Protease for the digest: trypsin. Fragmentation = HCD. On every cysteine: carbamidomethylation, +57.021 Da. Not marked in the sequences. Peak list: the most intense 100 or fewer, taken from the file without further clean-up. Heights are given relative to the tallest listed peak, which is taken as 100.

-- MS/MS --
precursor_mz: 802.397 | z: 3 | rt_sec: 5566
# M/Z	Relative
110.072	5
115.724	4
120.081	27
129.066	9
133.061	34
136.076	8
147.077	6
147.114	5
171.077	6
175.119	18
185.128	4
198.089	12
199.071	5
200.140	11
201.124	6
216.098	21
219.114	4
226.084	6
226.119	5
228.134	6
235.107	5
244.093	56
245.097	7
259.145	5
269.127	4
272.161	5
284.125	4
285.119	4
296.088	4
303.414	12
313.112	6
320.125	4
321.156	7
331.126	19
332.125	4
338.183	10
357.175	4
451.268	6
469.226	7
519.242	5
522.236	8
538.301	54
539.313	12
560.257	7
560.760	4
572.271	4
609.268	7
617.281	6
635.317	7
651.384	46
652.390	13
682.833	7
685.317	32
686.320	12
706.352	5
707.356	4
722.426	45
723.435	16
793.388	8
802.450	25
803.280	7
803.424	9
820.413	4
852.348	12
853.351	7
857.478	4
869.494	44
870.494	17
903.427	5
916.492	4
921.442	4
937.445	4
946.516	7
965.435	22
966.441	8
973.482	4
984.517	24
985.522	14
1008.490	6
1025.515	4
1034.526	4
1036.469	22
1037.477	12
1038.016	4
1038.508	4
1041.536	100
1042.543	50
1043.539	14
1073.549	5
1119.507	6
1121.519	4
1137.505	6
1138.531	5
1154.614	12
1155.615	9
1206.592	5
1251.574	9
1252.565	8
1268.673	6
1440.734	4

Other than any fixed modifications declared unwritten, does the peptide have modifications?
No modifications to list.

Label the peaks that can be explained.
175.119: y1 +R
338.183: y2 +Y
451.268: y3 +L
538.301: y4 +S
651.384: y5 +I
722.426: y6 +A
869.494: y7 +F
984.517: y8 +D
1041.536: y9 +G
1154.614: y10 +L
1268.673: y11 +N
1440.734: y13 +AT
1038.016: y19++
244.093: b2 +DQ
331.126: b3 +S
852.348: b8
965.435: b9 +I
1036.469: b10 +A
1137.505: b11 +T
1251.574: b12 +N
682.833: b13++ +L
321.156: y2-NH3
226.084: b2-H2O
313.112: b3-H2O
1119.507: b11-H2O
560.257: b11-H2O++
617.281: b12-H2O++
1025.515: b20-H2O++
216.098: a2
937.445: a9
185.128: int. IA
200.140: int. NL-CO
201.124: int. IS
219.114: int. FA
228.134: int. NL
272.161: int. AIS
320.125: int. GDF
522.236: int. PASHE
635.317: int. PASHEI
110.072: Imm-H
120.081: Imm-F
136.076: Imm-Y
245.097: b2 13C
560.760: b11-H2O++ 13C
652.390: y5 13C
723.435: y6 13C
853.351: b8 13C
870.494: y7 13C
966.441: b9 13C
985.522: y8 13C
1037.477: b10 13C
1038.508: y19++ 13C
1042.543: y9 13C
1043.539: y9 13C2
1155.615: y10 13C

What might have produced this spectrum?
DQSPASHEIATNLGDFAISLYR
Assignment confidence: 0.99

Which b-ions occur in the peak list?
b2, b3, b8, b9, b10, b11, b12 and b13.